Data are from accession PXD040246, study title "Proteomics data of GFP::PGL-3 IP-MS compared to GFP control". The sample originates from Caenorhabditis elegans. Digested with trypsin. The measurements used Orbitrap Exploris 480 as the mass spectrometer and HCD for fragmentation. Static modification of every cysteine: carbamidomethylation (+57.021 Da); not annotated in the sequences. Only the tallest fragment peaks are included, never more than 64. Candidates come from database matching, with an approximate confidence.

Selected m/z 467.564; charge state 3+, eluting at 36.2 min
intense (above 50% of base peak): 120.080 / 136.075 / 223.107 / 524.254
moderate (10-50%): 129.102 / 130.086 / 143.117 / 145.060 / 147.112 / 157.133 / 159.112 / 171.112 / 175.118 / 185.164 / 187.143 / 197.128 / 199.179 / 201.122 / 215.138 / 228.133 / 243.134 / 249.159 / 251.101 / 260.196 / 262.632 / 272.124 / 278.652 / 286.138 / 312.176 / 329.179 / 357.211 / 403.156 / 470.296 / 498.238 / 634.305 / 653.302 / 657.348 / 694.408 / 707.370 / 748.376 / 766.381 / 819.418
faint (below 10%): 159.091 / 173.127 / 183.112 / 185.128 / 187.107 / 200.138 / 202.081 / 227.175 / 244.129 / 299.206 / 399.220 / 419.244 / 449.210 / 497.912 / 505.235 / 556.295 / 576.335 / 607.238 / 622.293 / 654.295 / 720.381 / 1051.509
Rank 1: SYVGDILEPDHR
Match confidence: 0.99
Modifications: none; Elemental formula: C61H93N17O21; Calculated mass: 1399.6732 Da; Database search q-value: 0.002; Protein: Small RNA 2'-O-methyltransferase (henn-1, P34283); Location: 187-198; Precursor neutral mass: 1399.670 Da
Fragment matches:
  136.075 Imm-Y
  175.118 y1
  223.107 a2
  251.101 b2
  262.632 y4^2
  272.124 internal-VGD
  286.138 internal-GDI
  312.176 y2
  399.220 internal-GDIL
  524.254 y4
  653.302 y5
  748.376 b7
  766.381 y6
  1051.509 y9